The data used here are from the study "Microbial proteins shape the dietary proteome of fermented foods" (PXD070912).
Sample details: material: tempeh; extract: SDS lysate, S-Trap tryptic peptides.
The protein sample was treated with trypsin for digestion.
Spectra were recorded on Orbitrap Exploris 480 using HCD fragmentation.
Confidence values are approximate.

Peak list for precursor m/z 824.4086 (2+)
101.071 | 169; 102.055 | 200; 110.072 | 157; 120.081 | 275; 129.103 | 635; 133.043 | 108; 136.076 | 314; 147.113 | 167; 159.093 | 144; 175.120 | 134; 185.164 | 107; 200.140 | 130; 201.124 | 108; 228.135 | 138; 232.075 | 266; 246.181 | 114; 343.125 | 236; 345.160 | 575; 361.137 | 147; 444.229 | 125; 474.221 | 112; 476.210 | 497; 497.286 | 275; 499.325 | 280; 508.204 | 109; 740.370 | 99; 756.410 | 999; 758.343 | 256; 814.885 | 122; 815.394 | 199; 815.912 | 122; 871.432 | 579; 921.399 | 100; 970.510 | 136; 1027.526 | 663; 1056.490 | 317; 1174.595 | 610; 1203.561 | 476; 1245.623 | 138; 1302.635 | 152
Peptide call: ISDSAFGVDPC(+57.02)PGVVK, 0.99
Calculated monoisotopic mass: 1646.7974 Da; Precursor error: +3.2 ppm; Intensity explained: 48%; Cleavages seen: 10 of 15; Precursor neutral mass: 1646.803 Da; Order taken from the database: I1-S2, D3-S4, P10-C11, P12-V14
Annotated peaks: 120.081 Imm-F, 129.103 y1-H2O, 133.043 Imm-C(cam), 147.113 y1, 201.124 b2, 246.181 y2, 361.137 internal-SDSA, 474.221 b5, 499.325 y5, 756.410 y7, 871.432 y8, 970.510 y9, 1027.526 y10, 1174.595 y11, 1245.623 y12